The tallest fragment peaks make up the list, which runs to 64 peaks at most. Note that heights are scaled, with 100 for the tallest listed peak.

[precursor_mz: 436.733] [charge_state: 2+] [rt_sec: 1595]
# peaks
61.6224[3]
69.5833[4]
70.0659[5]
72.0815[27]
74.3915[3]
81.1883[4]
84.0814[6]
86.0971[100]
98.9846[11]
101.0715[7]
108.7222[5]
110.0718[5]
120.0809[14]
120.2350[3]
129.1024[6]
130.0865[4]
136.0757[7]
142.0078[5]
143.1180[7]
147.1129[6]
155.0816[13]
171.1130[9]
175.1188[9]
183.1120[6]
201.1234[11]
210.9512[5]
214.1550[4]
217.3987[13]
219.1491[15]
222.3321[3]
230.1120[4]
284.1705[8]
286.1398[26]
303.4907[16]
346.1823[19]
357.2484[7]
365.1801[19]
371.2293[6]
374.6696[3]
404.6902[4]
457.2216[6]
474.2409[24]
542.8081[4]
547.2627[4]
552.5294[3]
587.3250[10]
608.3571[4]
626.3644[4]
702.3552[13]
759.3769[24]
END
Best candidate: LGDLQGNR
Assignment confidence: 0.99
Modifications: none
Formula: C35H61N13O13
Monoisotopic mass: 871.4512 Da
Bond coverage: 6 of 7
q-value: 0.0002
Protein: Pseudouridylate synthase 7 homolog (Pus7, Q9VSK9)
Organism: Drosophila melanogaster
Labelled peaks: L/I immonium 86.0971, Q immonium 101.0715, a2 143.1180, b2 171.1130, y1 175.1188, b3 286.1398, y3 346.1823, y4 474.2409, y5 587.3250, y6 702.3552, y7 759.3769

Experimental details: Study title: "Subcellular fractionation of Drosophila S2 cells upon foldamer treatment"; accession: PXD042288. Organism of origin: Drosophila melanogaster. Sample conditions: material: cultured cells; medium: Schneider's Drosophila medium; time: 48 h. The digest was prepared with trypsin. Recorded with HCD fragmentation (instrument: Q Exactive HF).